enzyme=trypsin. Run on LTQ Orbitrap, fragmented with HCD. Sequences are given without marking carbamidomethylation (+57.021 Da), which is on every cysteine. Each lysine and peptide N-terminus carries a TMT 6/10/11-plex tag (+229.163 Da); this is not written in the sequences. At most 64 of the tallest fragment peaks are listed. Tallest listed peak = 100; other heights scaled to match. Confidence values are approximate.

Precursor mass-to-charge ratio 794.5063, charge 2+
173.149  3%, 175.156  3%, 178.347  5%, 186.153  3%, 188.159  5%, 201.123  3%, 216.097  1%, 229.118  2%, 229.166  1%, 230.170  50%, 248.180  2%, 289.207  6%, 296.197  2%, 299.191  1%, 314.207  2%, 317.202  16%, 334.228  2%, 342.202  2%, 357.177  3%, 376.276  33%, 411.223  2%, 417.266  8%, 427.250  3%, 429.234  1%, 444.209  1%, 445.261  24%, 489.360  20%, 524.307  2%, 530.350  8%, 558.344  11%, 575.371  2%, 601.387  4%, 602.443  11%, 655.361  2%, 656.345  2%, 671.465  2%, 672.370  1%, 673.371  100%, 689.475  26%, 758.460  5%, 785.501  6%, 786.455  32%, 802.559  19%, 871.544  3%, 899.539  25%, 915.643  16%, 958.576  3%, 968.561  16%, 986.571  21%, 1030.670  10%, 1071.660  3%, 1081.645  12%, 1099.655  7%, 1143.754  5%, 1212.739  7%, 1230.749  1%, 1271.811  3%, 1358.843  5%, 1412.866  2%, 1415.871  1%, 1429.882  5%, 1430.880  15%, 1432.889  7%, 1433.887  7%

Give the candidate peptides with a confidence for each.
#1 SQLDILSLLK (0.99)

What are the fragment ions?
376.276 y1 | 489.360 y2 | 602.443 y3 | 689.475 y4 | 802.559 y5 | 915.643 y6 | 1030.670 y7 | 1143.754 y8 | 1271.811 y9 | 317.202 b1 | 445.261 b2 | 558.344 b3 | 673.371 b4 | 786.455 b5 | 899.539 b6 | 986.571 b7 | 1099.655 b8 | 1212.739 b9 | 671.465 y4-H2O | 427.250 b2-H2O | 655.361 b4-H2O | 656.345 b4-NH3 | 968.561 b7-H2O | 1081.645 b8-H2O | 289.207 a1 | 417.266 a2 | 530.350 a3 | 758.460 a5 | 871.544 a6 | 958.576 a7 | 1071.660 a8 | 785.501 prec-H2O^2 | 201.123 int LS | 229.118 int LD | 296.197 int ILS-H2O | 314.207 int ILS | 342.202 int LDI | 357.177 int QLD | 429.234 int DILS | 230.170 intact tag